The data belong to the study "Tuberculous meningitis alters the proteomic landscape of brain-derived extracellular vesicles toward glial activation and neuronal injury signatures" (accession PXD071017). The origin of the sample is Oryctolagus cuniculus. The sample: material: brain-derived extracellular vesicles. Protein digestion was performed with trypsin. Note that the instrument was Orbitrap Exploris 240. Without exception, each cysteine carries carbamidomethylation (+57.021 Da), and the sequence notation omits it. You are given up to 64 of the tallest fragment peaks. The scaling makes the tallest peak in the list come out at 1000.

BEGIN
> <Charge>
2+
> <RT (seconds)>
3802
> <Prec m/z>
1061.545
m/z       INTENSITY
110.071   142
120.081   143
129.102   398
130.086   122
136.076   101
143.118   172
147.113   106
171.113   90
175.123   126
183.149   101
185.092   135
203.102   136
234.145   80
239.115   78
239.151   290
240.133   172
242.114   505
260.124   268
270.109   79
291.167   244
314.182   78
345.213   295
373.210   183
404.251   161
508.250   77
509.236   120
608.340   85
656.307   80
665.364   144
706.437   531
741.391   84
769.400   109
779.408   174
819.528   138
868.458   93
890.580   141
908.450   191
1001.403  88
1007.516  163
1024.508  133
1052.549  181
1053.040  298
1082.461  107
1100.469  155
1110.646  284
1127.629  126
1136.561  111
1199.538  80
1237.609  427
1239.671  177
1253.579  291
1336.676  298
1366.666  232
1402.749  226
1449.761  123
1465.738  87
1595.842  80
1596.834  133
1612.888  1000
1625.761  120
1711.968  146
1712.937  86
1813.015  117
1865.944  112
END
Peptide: QKGPDFLVTEVENGGFLGSK (very high, 99%)
Modified residues: none
Bonds covered: 16 of 19
Identified fragments:
120.08: imm. F
129.10: y1-H2O
130.09: y1-NH3
147.11: y1
234.15: y2
239.15: b2-H2O
240.13: b2-NH3
270.11: internal GPD
291.17: y3
314.18: b3
404.25: y4
508.25: b5-H2O
509.24: b5-NH3
608.34: y6
656.31: b6-NH3
665.36: y7
779.41: y8
868.46: b8-NH3
908.45: y9
1007.52: y10
1052.55: p-H2O 2+
1053.04: p-NH3 2+
1136.56: y11
1237.61: y12
1336.68: y13
1449.76: y14
1596.83: y15
1865.94: y18
Likely co-fragmented peptide: TTGIVMDSGDGVTHTVPIYEGYALPHAILR [z=3] - b2 203.10, b3 260.12, b4 373.21, y6 706.44, y10 1110.65, y12 1402.75, y14 1612.89, y16 1813.02